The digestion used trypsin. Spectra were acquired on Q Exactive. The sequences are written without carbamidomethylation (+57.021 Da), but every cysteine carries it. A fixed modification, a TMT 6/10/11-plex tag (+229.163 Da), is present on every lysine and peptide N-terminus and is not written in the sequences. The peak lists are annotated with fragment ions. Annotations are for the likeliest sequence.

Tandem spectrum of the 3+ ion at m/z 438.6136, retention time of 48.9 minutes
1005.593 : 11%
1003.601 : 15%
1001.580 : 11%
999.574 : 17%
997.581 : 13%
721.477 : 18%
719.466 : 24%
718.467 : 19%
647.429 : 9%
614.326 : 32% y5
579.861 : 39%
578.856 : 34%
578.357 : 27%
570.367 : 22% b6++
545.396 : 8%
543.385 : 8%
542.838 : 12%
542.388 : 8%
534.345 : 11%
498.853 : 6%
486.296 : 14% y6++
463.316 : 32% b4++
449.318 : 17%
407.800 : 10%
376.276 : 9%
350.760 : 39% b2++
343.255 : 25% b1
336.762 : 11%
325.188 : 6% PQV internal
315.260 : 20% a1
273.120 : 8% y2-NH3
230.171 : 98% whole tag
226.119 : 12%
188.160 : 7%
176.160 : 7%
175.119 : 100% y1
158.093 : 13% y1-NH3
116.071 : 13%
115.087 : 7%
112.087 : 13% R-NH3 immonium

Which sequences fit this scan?
IKPQVDR - probable

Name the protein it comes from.
Adenosylhomocysteinase (SAH1, P39954), residues 324 to 330.

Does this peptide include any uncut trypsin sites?
Missed cleavages: none.

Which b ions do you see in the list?
b1, b2, b4 and b6.

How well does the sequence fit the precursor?
m/z (calc) = 438.6150; error = -3.3 ppm.